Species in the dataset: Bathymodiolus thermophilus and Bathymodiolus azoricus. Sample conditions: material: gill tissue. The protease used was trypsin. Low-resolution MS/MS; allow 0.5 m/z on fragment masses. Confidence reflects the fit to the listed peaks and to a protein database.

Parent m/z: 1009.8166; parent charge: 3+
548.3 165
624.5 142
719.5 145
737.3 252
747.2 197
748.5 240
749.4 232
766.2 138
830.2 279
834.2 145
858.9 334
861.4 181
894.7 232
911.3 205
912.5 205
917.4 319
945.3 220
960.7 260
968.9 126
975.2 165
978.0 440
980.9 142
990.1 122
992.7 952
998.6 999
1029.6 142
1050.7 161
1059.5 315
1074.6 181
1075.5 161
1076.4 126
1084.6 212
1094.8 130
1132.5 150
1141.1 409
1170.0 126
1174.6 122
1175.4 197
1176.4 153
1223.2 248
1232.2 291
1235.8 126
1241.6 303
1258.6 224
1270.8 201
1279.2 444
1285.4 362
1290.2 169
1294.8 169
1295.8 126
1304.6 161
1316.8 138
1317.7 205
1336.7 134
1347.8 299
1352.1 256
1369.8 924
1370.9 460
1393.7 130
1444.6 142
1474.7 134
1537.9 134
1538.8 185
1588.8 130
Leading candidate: ISSLASTSNFTNAGWGSGNTYYTVSGIGSK
How sure: 90%
Not ruled out: none
Mass error: +0.7 ppm
Share of listed intensity explained: 7%
Bonds covered: 5 of 29
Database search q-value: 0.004
Measured neutral mass: 3026.428 Da
Peak annotations:
ion	m/z
y(6)+	548.3
a(8)+	719.5
y(8)+	748.5
y(10)+	1074.6
b(13)+	1294.8
b(13)+ M+1	1295.8
b(15)+	1537.9